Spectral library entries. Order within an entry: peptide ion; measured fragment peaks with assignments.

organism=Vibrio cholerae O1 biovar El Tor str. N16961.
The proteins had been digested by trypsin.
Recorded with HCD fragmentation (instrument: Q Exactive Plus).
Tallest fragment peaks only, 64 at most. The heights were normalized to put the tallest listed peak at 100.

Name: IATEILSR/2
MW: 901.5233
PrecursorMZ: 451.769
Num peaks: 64
101.071 5
112.086 4 Imm-R-NH3
116.070 4
120.081 12
129.102 8
130.085 4
136.075 6
143.117 4
147.112 8
157.133 39 a2
158.092 8 y1-NH3
166.086 6
175.118 71 y1
185.128 28 b2
187.143 45
197.127 3
199.179 3
200.138 3
201.123 21 int(LS)
203.102 10 int(TE-CO)
213.085 4 int(TE-H2O)
215.139 7
231.096 12 int(TE)
245.123 3 y2-NH3
249.122 9
249.160 5
251.154 7
262.150 10 y2
269.122 3
277.116 10
277.152 5
284.122 3
287.132 5
310.175 8
333.188 5
344.181 6 int(TEI)
358.205 4 y3-NH3
360.188 3
375.234 26 y3
378.201 4
386.220 11 y7-H2O 2+
411.222 8
415.216 3 b4
416.190 10
432.253 4
434.198 8
442.241 4
447.231 4
488.317 49 y4
543.281 4
561.298 4
562.251 5
574.286 6
599.346 4 y5-H2O
617.360 30 y5
673.365 3
674.383 8
675.372 3
687.368 16
700.395 4 y6-H2O
718.406 100 y6
728.389 8
771.434 19 y7-H2O
789.443 63 y7
Estimated probability: 0.99

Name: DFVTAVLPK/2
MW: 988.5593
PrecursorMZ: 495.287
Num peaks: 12
120.080 51 Imm-F
122.080 44
129.101 30 y1-H2O
229.166 13
235.107 100 a2
244.164 37 y2
263.100 32 b2
357.247 11 y3
628.402 47 y6
654.264 9
676.320 12
727.468 15 y7
Estimated probability: 0.99

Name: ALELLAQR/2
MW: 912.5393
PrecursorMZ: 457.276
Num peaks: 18
102.055 17 Imm-E
110.071 59
120.080 64
122.081 22
129.102 54
136.075 24
156.076 21
157.132 100 a2
173.127 14
175.118 15 y1
185.127 62 b2
213.094 14
215.138 17
239.087 20
374.210 30 y3
487.291 44 y4
600.377 54 y5
729.414 91 y6
Estimated probability: 0.99